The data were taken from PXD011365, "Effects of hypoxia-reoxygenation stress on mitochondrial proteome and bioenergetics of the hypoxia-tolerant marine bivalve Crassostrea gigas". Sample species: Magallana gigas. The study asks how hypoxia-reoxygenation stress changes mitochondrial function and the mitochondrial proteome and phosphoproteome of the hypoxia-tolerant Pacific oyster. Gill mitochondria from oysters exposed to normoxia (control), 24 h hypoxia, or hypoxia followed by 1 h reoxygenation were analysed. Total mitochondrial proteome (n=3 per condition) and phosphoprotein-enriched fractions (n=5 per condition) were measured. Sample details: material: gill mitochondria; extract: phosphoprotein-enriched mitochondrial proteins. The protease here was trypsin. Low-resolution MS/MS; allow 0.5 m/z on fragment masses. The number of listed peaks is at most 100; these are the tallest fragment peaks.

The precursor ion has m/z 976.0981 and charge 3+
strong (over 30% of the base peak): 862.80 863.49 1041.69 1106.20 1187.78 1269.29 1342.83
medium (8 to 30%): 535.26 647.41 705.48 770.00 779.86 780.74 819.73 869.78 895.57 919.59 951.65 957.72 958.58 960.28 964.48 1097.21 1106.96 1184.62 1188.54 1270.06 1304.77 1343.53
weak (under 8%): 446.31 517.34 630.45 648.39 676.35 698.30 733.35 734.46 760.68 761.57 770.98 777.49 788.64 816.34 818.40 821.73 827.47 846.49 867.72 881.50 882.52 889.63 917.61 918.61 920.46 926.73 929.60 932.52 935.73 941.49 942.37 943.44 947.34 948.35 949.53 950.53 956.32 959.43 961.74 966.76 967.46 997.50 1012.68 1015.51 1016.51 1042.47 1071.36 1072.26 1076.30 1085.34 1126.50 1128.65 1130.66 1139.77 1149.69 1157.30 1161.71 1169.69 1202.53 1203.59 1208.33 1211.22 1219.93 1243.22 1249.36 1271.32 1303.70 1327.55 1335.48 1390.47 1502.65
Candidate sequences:
1) ELFYYEDEISVEC[Carbamidomethyl]DHGYFIAPSSR 0.99
Modifications: carbamidomethylation on C13; Matched intensity: 49%; Cleavages seen: 16 of 23; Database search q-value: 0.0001; Observed mass: 2925.272 Da; Order not fixed by the main ion series: E1-L2, C13-H15, G16-Y17, P21-R24
Peak annotations: y20++ (1187.78), y19++ (1106.20), y21++ (1269.29), y15++ (862.80), y18++ (1041.69), y22++ (1342.83), y13++ (770.00), y16++ (919.59), y22+++ (895.57), y14++ (819.73), b9-H2O (1184.62), b7 (960.28), y12++ (705.48), y19-H2O++ (1097.21), b4-H2O (535.26), y5 (517.34), b5-H2O (698.30), y4 (446.31), b9 (1202.53), y7 (777.49), b9 iso1 (1203.59), y6 (630.45), y9 (997.50)